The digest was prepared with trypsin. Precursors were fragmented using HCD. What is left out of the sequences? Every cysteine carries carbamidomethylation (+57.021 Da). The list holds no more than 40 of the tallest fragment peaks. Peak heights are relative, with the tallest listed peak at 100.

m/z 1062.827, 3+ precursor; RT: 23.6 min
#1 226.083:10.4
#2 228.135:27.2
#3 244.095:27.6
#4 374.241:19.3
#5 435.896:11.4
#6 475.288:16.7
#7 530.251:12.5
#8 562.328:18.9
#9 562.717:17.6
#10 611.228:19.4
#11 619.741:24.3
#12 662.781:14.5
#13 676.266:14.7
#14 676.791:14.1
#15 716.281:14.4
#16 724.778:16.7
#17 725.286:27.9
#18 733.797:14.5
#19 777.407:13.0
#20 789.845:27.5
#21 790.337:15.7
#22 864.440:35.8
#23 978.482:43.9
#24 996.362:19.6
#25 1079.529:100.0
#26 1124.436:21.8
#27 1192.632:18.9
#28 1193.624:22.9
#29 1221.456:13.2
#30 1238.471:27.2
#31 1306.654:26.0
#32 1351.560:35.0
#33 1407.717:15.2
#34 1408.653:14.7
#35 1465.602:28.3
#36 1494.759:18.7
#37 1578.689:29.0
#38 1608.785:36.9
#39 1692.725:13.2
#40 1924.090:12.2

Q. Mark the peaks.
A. 374.241 (y3 +NIK) | 475.288 (y4 +T) | 562.328 (y5 +S) | 777.407 (y7 +TN) | 864.440 (y8 +S) | 978.482 (y9 +N) | 1079.529 (y10 +T) | 1192.632 (y11 +I) | 1306.654 (y12 +N) | 1407.717 (y13 +T) | 1494.759 (y14 +S) | 1608.785 (y15 +N) | 244.095 (b2 +DQ) | 996.362 (b8) | 1124.436 (b9 +Q) | 562.717 (b9^2) | 1238.471 (b10 +N) | 619.741 (b10^2) | 1351.560 (b11 +L) | 676.266 (b11^2) | 1465.602 (b12 +N) | 1578.689 (b13 +I) | 789.845 (b13^2) | 1692.725 (b14 +N) | 226.083 (b2-H2O) | 1221.456 (b10-NH3) | 611.228 (b10-NH3^2) | 724.778 (b12-NH3^2) | 228.135 (internal-NL) | 725.286 (b12-NH3^2 iso1)

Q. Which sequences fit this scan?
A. DQENEHNEQNLNINSTNITNSTNSTNIK
Chance of being right: 99%
Other contenders: none

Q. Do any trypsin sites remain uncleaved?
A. No missed cleavages.

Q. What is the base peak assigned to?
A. m/z 1079.529 is identified as y10, representing the last 10 residues (TNSTNSTNIK), charge 1+.

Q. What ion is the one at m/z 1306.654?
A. What appears at m/z 1306.654 is y12, namely the last 12 residues (NITNSTNSTNIK), charge 1+.